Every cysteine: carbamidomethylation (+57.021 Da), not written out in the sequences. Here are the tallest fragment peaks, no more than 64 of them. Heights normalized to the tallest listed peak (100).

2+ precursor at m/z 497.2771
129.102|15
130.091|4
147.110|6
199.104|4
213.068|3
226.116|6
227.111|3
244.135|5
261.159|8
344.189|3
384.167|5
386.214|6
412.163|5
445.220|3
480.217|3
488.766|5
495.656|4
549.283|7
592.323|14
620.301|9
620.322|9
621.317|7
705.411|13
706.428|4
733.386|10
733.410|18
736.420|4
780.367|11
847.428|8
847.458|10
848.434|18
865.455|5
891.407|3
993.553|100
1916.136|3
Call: TRQYALNK (0.98)
Mods: none | Backbone bonds with an ion: 5 of 7 | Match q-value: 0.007 | Taxon: Helicobacter pylori | Order taken from the database: T1-Q3
Assignments:
precursor: 993.553
b(6): 733.410
a(5): 592.323
a(6): 705.411
b(5): 620.322
y(2): 261.159
b(7): 847.428
b(4): 549.283
y(1): 147.110
b(3): 386.214
precursor-NH3^2: 488.766
y(2)-NH3: 244.135

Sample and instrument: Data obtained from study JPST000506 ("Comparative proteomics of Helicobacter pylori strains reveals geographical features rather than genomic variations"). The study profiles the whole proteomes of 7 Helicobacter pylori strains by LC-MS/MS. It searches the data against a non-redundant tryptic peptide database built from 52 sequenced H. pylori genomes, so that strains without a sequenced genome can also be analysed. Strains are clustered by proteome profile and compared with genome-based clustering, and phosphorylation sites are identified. Sample details: organism: Helicobacter pylori. Peptides were produced with trypsin as the protease.